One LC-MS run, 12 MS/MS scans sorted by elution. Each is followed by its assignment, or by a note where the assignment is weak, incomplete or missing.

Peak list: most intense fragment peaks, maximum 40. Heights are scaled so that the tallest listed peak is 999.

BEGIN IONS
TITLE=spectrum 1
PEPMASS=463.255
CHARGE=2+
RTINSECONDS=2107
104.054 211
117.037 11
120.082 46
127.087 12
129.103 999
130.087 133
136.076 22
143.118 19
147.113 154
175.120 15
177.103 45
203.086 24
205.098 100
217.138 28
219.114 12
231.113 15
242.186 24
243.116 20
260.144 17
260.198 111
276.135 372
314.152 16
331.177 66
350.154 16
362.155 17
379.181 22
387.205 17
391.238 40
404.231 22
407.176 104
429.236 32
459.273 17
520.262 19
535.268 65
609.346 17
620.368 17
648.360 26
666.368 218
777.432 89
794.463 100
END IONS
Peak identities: 147.113 (y1), 260.198 (y2), 391.238 (y3), 609.346 (y5), 666.368 (y6), 794.463 (y7), 260.144 (b2), 535.268 (b5), 129.103 (y1-H2O), 130.087 (y1-NH3), 242.186 (y2-H2O), 777.432 (y7-NH3), 243.116 (b2-NH3), 276.135 (int GFA), 350.154 (int FAM), 404.231 (int KGFA), 407.176 (int GFAM), 104.054 (Imm-M), 120.082 (Imm-F)
Interpretation: MKGFAMIK
Conf.: 0.99
Modifications: none
Molecular formula: C42H72N10O9S2
Matched intensity: 83%
Bond coverage: 6 of 7

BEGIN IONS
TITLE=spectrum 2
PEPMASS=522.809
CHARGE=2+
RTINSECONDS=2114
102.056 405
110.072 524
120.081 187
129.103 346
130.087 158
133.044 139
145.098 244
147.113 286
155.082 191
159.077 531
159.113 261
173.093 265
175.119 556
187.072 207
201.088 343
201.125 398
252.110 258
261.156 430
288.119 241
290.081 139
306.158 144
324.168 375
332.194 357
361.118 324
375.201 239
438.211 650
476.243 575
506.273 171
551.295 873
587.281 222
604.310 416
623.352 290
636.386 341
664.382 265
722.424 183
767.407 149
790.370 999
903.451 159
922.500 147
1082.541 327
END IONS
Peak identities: 147.113 (y1), 129.103 (y1-H2O), 130.087 (y1-NH3), 201.125 (y2-NH3), 324.168 (b4-H2O)
Interpretation: QAAATALSLAK
Conf.: 0.60
Competing matches: something else (prob. 0.40)
Another precursor seems to contribute: SVHNLIIGEQTAER (3+, m/z 522.95): 175.119 (y1), 375.201 (y3), 438.211 (b4), 476.243 (y4), 551.295 (b5), 664.382 (b6), 790.370 (y7), 903.451 (y8)

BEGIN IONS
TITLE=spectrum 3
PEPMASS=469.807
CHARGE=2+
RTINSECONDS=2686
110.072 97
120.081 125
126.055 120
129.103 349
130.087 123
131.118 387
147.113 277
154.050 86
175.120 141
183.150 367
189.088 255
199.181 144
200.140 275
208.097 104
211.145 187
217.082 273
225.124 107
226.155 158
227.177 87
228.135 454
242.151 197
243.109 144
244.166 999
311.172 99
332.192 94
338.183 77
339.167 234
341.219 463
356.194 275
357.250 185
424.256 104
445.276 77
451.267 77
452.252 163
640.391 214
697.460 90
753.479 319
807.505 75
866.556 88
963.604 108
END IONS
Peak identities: 147.113 (y1), 244.166 (y2), 357.250 (y3), 697.460 (y6), 242.151 (b2), 356.194 (b3), 129.103 (y1-H2O), 130.087 (y1-NH3), 226.155 (y2-H2O), 225.124 (b2-NH3), 338.183 (b3-H2O), 339.167 (b3-NH3), 451.267 (b4-H2O), 452.252 (b4-NH3), 341.219 (int NIL)
Interpretation: IQNILLPK
Conf.: 0.98
Modifications: none
Molecular formula: C44H79N11O11
Matched intensity: 46%
Bond coverage: 5 of 7

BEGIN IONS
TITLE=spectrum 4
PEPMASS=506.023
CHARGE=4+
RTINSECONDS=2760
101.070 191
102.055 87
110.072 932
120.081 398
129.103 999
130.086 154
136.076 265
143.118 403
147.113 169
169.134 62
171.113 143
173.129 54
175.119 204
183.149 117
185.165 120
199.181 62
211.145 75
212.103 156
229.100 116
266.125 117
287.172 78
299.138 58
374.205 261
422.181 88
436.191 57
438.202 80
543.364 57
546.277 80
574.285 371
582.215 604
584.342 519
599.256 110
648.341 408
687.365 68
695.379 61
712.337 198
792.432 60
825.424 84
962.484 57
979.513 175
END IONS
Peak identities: 147.113 (y1), 438.202 (y4), 648.341 (y6), 171.113 (b2), 687.365 (b12 2+), 792.432 (b14 2+), 129.103 (y1-H2O), 130.086 (y1-NH3), 287.172 (y3-CH4SO), 374.205 (y4-CH4SO), 584.342 (y6-CH4SO), 143.118 (a2), 299.138 (int PNS), 436.191 (int PNSH), 599.256 (int PNSHY), 101.070 (Imm-Q), 110.072 (Imm-H), 136.076 (Imm-Y)
Interpretation: LGLPNSHYLIHQPLSGM(ox)K
Conf.: 0.60
Competing matches: something else (prob. 0.40)

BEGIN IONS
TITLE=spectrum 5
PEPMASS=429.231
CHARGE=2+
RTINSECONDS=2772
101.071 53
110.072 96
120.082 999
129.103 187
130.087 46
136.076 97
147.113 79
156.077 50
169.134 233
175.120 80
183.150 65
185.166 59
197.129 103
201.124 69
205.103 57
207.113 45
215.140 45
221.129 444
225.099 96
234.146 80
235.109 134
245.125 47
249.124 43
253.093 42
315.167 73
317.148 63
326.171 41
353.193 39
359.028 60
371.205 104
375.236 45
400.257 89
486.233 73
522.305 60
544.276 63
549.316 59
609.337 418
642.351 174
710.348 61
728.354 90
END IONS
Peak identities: 175.120 (y1), 375.236 (y3), 522.305 (y4), 609.337 (y5), 249.124 (b2), 245.125 (y2-NH3), 221.129 (a2), 201.124 (int IS), 207.113 (int FS-CO), 235.109 (int FS), 120.082 (Imm-F)
Interpretation: TFSFISR
Conf.: 0.99
Modifications: none
Molecular formula: C40H60N10O11
Matched intensity: 50%
Bond coverage: 4 of 6

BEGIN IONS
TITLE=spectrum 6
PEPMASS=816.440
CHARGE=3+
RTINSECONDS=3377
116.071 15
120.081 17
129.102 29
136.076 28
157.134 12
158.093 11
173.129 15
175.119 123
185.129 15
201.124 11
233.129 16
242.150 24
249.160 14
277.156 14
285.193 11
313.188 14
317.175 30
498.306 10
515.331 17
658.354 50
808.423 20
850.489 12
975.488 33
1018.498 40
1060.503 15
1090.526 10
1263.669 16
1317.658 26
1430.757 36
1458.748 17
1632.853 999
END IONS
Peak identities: 175.119 (y1), 850.489 (y7), 1263.669 (y11), 158.093 (y1-NH3), 120.081 (Imm-F)
Interpretation: TSLNNGVLEQKDGQLQFTLSVR
Conf.: 0.60
Competing matches: something else (prob. 0.40)

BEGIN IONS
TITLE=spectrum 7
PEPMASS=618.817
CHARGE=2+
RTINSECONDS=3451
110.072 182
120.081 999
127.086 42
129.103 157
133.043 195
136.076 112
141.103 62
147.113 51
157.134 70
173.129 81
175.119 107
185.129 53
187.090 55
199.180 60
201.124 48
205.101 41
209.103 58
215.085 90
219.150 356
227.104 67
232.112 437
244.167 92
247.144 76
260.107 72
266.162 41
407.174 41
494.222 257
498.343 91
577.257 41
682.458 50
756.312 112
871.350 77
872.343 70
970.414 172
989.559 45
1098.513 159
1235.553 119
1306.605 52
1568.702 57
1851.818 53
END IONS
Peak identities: 175.119 (y1), 498.343 (y4), 682.458 (y6), 989.559 (y8), 133.043 (a1), 120.081 (Imm-F)
Interpretation: C(cam)SFC(cam)AIPLIR
Conf.: 0.85
Competing matches: something else (prob. 0.15)
Modifications: carbamidomethylation on C1 and carbamidomethylation on C4
Molecular formula: C54H89N15O14S2
Matched intensity: 30%
Bond coverage: 4 of 9
Another precursor seems to contribute: FVC(cam)VDGPEFDAHKVDFDGMMR (4+, m/z 618.78): 247.144 (b2), 407.174 (b3), 494.222 (y4), 756.312 (y6), 970.414 (y8), 1098.513 (y9), 1306.605 (y11), 1568.702 (y13), 1851.818 (y16)

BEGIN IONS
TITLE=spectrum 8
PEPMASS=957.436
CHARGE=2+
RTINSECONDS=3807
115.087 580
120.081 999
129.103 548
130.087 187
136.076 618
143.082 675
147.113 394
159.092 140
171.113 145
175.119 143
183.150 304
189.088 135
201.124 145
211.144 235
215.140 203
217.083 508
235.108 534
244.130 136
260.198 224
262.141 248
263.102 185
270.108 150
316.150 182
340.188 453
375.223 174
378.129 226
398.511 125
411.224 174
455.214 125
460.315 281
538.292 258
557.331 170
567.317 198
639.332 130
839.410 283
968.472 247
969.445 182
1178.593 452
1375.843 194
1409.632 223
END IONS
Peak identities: 147.113 (y1), 262.141 (y2), 375.223 (y3), 538.292 (y4), 639.332 (y5), 839.410 (y7), 968.472 (y8), 1178.593 (y10), 143.082 (b2), 244.130 (b3), 129.103 (y1-H2O), 130.087 (y1-NH3), 115.087 (a2), 183.150 (int PL-CO), 189.088 (int TD-CO), 211.144 (int PL), 217.083 (int TD), 235.108 (int DF-CO), 263.102 (int DF), 340.188 (int PLE), 378.129 (int DFD), 411.224 (int PLEA), 455.214 (int DPLE), 120.081 (Imm-F), 136.076 (Imm-Y)
Interpretation: AATDFDDPLEAETYLDK
Conf.: 0.99
Modifications: none
Molecular formula: C84H124N18O33
Matched intensity: 76%
Bond coverage: 10 of 16

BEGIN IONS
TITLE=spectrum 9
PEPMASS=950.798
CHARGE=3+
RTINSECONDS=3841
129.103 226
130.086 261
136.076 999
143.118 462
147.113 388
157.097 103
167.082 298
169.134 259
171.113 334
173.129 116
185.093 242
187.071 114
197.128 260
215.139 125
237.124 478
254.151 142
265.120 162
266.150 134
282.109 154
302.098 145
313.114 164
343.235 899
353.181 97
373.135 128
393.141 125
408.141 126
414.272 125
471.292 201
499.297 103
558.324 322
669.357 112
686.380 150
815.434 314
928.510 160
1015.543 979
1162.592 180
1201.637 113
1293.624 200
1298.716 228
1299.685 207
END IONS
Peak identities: 147.113 (y1), 343.235 (y3), 414.272 (y4), 471.292 (y5), 558.324 (y6), 686.380 (y7), 815.434 (y8), 928.510 (y9), 1015.543 (y10), 1201.637 (y12), 171.113 (b2), 129.103 (y1-H2O), 130.086 (y1-NH3), 669.357 (y7-NH3), 143.118 (a2), 157.097 (int PS-CO), 167.082 (int PS-H2O), 169.134 (int PV-CO), 185.093 (int PS), 187.071 (int AD), 197.128 (int PV), 215.139 (int LT), 237.124 (int TY-CO), 265.120 (int TY), 302.098 (int DGE), 373.135 (int ADGE), 408.141 (int YED), 136.076 (Imm-Y)
Interpretation: AVADGEMSIGLTYEDPSVSLEQSGAPVK
Conf.: 0.90
Modifications: none
Molecular formula: C122H196N30O46S
Matched intensity: 82%
Bond coverage: 11 of 27

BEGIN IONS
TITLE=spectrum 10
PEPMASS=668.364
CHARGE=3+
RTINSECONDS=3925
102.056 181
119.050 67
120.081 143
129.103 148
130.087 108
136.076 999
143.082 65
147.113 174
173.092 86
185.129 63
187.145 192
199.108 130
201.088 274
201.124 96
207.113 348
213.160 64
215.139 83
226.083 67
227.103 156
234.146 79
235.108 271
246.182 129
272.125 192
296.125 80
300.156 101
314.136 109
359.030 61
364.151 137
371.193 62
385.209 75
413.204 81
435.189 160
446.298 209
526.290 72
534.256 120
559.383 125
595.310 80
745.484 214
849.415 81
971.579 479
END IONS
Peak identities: 147.113 (y1), 246.182 (y2), 446.298 (y4), 559.383 (y5), 745.484 (y7), 971.579 (y9), 235.108 (b2), 364.151 (b3), 435.189 (b4), 534.256 (b5), 129.103 (y1-H2O), 130.087 (y1-NH3), 215.139 (y4-NH3 2+), 207.113 (a2), 143.082 (int AA), 173.092 (int AE-CO), 185.129 (int IA), 199.108 (int PE-CO), 201.088 (int AE), 201.124 (int IS), 213.160 (int VI), 227.103 (int PE), 272.125 (int AEA), 296.125 (int PES-H2O), 300.156 (int EAV), 314.136 (int PES), 371.193 (int AEAV), 385.209 (int IAAE), 413.204 (int PESV), 526.290 (int PESVI), 102.056 (Imm-E), 136.076 (Imm-Y)
Interpretation: YAEAVIAAENPESVISIVK
Conf.: 0.99
Modifications: none
Molecular formula: C90H147N21O30
Matched intensity: 88%
Bond coverage: 10 of 18

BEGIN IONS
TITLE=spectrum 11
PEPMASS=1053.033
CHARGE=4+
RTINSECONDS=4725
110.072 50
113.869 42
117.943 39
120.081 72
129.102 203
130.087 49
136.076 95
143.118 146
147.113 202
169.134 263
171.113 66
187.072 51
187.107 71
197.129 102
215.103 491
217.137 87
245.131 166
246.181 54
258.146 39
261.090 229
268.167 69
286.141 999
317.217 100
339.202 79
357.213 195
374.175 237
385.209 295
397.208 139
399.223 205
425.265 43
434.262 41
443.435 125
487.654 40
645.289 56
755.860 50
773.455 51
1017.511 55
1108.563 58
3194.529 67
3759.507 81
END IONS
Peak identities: 147.113 (y1), 246.181 (y2), 317.217 (y3), 773.455 (y9), 1017.511 (y11), 215.103 (b2), 286.141 (b3), 385.209 (b4), 129.102 (y1-H2O), 130.087 (y1-NH3), 187.107 (a2), 258.146 (a3), 357.213 (a4), 143.118 (int AV-CO), 169.134 (int PV-CO), 171.113 (int AV), 187.072 (int DA), 197.129 (int PV), 217.137 (int IM-CO), 245.131 (int IM), 261.090 (int ME), 268.167 (int PVA), 374.175 (int IME), 397.208 (int PVAE), 399.223 (int DAVI), 110.072 (Imm-H), 120.081 (Imm-F), 136.076 (Imm-Y)
Interpretation: VDAVIMELPVAESYQQAHSDLTLAAYTFKDEAGGSAIAVK
Conf.: 0.60
Competing matches: something else (prob. 0.40)

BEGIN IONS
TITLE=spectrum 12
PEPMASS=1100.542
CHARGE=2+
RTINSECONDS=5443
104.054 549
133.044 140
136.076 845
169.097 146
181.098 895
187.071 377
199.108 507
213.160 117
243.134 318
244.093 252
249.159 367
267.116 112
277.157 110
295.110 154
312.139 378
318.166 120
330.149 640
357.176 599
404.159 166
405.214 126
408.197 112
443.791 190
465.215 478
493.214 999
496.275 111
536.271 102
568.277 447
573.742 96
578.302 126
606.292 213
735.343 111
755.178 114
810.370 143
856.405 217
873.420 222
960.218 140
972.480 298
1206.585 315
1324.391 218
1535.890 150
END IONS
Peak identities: 318.166 (y3), 810.370 (y7), 244.093 (b2), 357.176 (b3), 873.420 (b8), 972.480 (b9), 1206.585 (b11), 187.071 (y2-H2O), 312.139 (int PTM-H2O), 330.149 (int PTM), 404.159 (int TC(cam)AA), 405.214 (int AAVY), 408.197 (int MYI), 493.214 (int PTMY), 606.292 (int PTMYI), 735.343 (int PTMYIE), 104.054 (Imm-M), 133.044 (Imm-C(cam)), 136.076 (Imm-Y)
Interpretation: QDLITC(cam)AAVYAALPTMYIEG
Conf.: 0.90
Modifications: carbamidomethylation on C6
Molecular formula: C98H154N22O31S2
Matched intensity: 56%
Bond coverage: 7 of 19

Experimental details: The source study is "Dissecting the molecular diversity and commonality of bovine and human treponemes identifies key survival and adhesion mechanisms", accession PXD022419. Recorded for this sample: material: cell pellet. Digested with trypsin. The data come from Q Exactive.